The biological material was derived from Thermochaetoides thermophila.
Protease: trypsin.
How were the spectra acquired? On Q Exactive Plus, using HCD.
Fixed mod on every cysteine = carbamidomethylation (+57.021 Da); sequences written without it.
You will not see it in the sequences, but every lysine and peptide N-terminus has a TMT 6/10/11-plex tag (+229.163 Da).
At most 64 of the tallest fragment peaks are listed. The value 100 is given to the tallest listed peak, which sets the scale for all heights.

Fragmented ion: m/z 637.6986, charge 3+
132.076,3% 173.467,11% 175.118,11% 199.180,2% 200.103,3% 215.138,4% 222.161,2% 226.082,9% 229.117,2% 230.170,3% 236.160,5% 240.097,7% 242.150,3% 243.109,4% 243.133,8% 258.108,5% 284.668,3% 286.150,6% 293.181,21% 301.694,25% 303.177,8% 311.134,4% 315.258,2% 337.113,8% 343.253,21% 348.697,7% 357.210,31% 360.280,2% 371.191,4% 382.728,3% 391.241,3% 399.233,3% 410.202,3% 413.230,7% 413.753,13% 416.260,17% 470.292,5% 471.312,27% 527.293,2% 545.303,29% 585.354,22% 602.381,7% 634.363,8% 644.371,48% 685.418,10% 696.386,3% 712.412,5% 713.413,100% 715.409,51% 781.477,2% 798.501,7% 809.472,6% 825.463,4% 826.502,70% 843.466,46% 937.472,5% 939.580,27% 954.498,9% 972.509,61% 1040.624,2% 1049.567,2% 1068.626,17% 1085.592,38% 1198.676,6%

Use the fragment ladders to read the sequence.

In neutral form, the 3+ precursor at m/z 637.6986 has a mass of 1910.074 Da.

y series (read from the C-terminus; start 19.018, water plus a proton):
y1 175.118: +156.100 = R
y2 303.177: +128.059 = Q
y3 416.260: +113.083 = L/I
y4 545.303: +129.043 = E
y5 644.371: +99.068 = V
y6 715.409: +71.038 = A
y7 843.466: +128.057 = Q
y8 972.509: +129.043 = E
y9 1085.592: +113.083 = L/I
y10 1198.676: +113.084 = L/I
Beyond the last y ion, up to the whole peptide (MH+): 712.41 = residues not identified by this step

For the b series, read from the N-terminus and start from a proton (1.007):
b1 343.253: +342.246 = L/I with the terminal +229.16
b2 471.312: +128.059 = Q
b3 585.354: +114.042 = N
b4 713.413: +128.059 = Q
b5 826.502: +113.089 = L/I
b6 939.580: +113.078 = L/I
b7 1068.626: +129.046 = E

The matched peptide is LQNQLLEQAVELQR, calculated mass 1910.079 Da. Caveat: nothing in these steps tells L from I.

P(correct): 99%
Annotated peaks: 175.118 y1 | 200.103 int(QA) | 215.138 int(LE-CO) | 229.117 int(VE) | 230.170 tag ion | 240.097 int(EQ-H2O) | 242.150 int(QL) | 243.109 int(QN) | 243.133 int(LE) | 258.108 int(EQ) | 286.150 y2-NH3 | 303.177 y2 | 315.258 a1 | 343.253 b1 | 371.191 int(LEQ) | 399.233 y3-NH3 | 413.230 y7-H2O++ | 416.260 y3 | 471.312 b2 | 527.293 y4-H2O | 545.303 y4 | 585.354 b3 | 644.371 y5 | 685.418 a4 | 696.386 b4-NH3 | 713.413 b4 | 715.409 y6 | 798.501 a5 | 809.472 b5-NH3 | 825.463 y7-H2O | 826.502 b5 | 843.466 y7 | 939.580 b6 | 954.498 y8-H2O | 972.509 y8 | 1040.624 a7 | 1068.626 b7 | 1085.592 y9 | 1198.676 y10